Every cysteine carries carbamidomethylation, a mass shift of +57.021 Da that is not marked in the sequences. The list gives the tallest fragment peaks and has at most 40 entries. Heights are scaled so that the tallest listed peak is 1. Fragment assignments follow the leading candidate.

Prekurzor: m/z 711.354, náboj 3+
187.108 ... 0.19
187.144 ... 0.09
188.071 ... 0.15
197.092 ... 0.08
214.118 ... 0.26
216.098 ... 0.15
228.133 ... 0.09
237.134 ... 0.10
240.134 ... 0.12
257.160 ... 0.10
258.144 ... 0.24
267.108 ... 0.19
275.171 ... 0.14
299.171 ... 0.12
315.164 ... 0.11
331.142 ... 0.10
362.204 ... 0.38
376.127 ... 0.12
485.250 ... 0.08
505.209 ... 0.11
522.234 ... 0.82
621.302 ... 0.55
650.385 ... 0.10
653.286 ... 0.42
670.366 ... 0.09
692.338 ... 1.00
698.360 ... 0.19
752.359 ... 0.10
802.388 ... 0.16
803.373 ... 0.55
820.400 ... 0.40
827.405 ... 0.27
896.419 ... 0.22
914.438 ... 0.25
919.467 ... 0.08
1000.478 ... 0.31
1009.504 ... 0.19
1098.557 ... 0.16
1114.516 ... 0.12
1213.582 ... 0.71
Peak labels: 275.171 -> y2 +QK | 362.204 -> y3 +S | 522.234 -> y4 +C | 621.302 -> y5 +V | 692.338 -> y6 +A | 820.400 -> y7 +Q | 919.467 -> y8 +V | 214.118 -> b2 +VN | 315.164 -> b3 +T | 698.360 -> b6 +FVH | 827.405 -> b7 +E | 914.438 -> b8 +S | 1098.557 -> b10 +LA | 1213.582 -> b11 +D | 257.160 -> y2-H2O | 258.144 -> y2-NH3 | 505.209 -> y4-NH3 | 802.388 -> y7-H2O | 803.373 -> y7-NH3 | 197.092 -> b2-NH3 | 896.419 -> b8-H2O | 1009.504 -> b9-H2O | 670.366 -> a6 | 216.098 -> int(NT) | 228.133 -> int(VQ) | 237.134 -> int(VH) | 267.108 -> int(HE) | 299.171 -> int(VQA) | 331.142 -> int(AVC) | 376.127 -> int(CSQ) | 485.250 -> int(TFVH)
Suggested sequence: VNTFVHESLADVQAVCSQK (0.99)
Modifications: only the fixed ones; Formula: C91H146N26O31S; Bond coverage: 13 of 18; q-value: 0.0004; Measured neutral mass: 2131.040 Da; Peptide ends: one end was not made by the enzyme; Order not fixed by the main ion series: V1-N2, F4-H6, L9-A10, Q18-K19

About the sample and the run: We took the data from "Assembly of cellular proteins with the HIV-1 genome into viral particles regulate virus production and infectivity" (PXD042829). The analysed material came from Homo sapiens. Experimental condition: strain: SupT1; material: virion RNA interactome capture eluate (oligo(dT) capture of purified viral particles). Protein digestion was performed with trypsin. The peptides were measured on Q Exactive. Fragment peaks have been charge-reduced to 1+ wherever their charge could be determined.